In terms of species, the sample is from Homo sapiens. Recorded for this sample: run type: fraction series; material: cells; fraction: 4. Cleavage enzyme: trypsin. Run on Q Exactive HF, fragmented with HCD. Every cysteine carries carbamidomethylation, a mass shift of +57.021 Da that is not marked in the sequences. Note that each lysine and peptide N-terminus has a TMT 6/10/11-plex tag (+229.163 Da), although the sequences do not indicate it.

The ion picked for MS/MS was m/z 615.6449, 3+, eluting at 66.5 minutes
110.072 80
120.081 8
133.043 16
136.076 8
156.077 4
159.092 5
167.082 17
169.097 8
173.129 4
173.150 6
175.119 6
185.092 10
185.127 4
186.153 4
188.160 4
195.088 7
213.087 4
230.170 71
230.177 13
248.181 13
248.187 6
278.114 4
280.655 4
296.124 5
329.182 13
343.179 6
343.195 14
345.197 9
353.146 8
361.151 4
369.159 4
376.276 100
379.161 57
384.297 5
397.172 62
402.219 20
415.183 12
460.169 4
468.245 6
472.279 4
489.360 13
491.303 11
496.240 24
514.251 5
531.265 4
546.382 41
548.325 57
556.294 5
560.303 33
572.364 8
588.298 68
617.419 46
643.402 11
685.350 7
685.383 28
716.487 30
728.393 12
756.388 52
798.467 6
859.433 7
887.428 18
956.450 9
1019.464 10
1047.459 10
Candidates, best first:
1) DGWPAMCIHGDK | 0.99
Modified residues: only the fixed ones; Precursor error: +0.7 ppm; Explained intensity: 57%; Bonds covered: 11 of 11; Protein: Probable ATP-dependent RNA helicase DDX17 (DDX17, Q92841); Position in protein: 441-452; Species: Homo sapiens; Observed mass: 1843.913 Da; Stretches of unproven order: none
Interpreted peaks:
110.072 80 imm(H)
120.081 8 ?
133.043 16 imm(C(cam))
136.076 8 ?
156.077 4 ?
159.092 5 imm(W)
167.082 17 ?
169.097 8 int PA
173.129 4 ?
173.150 6 ?
175.119 6 ?
185.092 10 ?
185.127 4 ?
186.153 4 ?
188.160 4 ?
195.088 7 int HG
213.087 4 ?
230.170 71 whole tag
230.177 13 ?
248.181 13 ?
248.187 6 ?
278.114 4 ?
280.655 4 ?
296.124 5 ?
329.182 13 ?
343.179 6 ?
343.195 14 y(4)(2+)
345.197 9 b(1)
353.146 8 ?
361.151 4 ?
369.159 4 ?
376.276 100 y(1)
379.161 57 ?
384.297 5 ?
397.172 62 ?
402.219 20 b(2)
415.183 12 ?
460.169 4 int PAMC
468.245 6 ?
472.279 4 ?
489.360 13 ?
491.303 11 y(2)
496.240 24 ?
514.251 5 ?
531.265 4 ?
546.382 41 ?
548.325 57 y(3)
556.294 5 ?
560.303 33 a(3)
572.364 8 ?
588.298 68 b(3)
617.419 46 ?
643.402 11 ?
685.350 7 b(4)
685.383 28 y(4)
716.487 30 ?
728.393 12 a(5)
756.388 52 b(5)
798.467 6 y(5)
859.433 7 a(6)
887.428 18 b(6)
956.450 9 ?
1019.464 10 a(7)
1047.459 10 b(7)